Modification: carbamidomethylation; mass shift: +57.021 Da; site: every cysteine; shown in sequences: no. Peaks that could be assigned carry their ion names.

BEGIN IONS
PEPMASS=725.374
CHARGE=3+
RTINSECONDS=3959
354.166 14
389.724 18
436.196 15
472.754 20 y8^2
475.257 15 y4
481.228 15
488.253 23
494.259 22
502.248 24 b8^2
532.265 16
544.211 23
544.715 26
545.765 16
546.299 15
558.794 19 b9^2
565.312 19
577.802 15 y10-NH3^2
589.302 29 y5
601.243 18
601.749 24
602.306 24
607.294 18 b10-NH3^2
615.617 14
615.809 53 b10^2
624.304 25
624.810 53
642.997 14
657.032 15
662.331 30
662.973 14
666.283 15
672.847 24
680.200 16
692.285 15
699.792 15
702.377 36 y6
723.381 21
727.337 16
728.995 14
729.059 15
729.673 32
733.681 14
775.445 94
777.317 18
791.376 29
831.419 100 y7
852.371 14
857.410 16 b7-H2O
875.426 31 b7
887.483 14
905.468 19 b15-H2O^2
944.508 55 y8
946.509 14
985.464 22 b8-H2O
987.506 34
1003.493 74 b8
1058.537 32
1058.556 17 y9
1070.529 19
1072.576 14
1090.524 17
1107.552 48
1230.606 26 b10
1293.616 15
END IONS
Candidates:
#1 LIDRDFDQLNIEINQAEK - 0.90
Modified residues: none | Elemental formula: C94H152N26O33 | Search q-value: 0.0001 | Neutral mass: 2173.100 Da

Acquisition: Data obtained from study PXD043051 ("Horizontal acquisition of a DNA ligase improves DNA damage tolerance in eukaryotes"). The sample is from Adineta vaga. Conditions of this sample: material: whole animal soluble protein extract. Digestion enzyme: trypsin. The instrument used was timsTOF Pro.